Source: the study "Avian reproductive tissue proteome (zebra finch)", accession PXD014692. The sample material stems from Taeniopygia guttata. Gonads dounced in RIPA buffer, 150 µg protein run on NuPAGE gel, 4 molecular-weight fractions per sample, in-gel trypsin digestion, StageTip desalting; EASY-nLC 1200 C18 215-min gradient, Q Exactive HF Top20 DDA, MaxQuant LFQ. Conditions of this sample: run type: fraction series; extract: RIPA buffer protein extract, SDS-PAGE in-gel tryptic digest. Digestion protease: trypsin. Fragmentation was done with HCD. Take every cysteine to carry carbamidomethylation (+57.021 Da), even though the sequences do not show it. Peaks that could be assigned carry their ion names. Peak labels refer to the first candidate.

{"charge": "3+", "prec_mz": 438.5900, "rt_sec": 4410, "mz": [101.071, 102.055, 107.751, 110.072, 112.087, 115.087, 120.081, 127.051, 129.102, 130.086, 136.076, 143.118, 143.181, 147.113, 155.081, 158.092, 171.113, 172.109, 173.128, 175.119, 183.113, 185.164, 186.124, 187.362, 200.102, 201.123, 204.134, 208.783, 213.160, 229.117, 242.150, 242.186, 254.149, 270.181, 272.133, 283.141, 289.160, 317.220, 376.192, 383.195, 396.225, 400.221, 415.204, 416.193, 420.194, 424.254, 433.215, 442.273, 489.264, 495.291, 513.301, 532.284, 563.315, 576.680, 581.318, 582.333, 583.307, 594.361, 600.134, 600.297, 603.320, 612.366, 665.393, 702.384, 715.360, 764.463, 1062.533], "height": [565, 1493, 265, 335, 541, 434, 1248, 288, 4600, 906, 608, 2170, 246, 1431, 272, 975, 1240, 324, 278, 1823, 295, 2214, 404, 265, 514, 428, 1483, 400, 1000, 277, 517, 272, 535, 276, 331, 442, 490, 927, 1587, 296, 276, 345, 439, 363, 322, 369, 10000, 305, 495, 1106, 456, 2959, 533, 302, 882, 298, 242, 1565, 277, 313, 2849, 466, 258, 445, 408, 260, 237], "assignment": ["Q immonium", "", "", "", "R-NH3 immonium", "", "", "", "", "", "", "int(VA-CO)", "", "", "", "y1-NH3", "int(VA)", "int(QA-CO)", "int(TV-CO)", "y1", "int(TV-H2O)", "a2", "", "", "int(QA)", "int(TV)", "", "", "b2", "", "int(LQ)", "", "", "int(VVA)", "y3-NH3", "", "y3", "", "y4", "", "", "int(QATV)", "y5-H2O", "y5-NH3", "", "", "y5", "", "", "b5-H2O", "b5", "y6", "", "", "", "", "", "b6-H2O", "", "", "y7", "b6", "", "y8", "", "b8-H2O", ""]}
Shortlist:
  VLQATVVAVGSGGR (almost certain)
Elemental formula: C56H100N18O18
Calculated mass: 1312.7463 Da
Explained intensity: 62%
Order not fixed by the main ion series: V1-L2, Q3-T5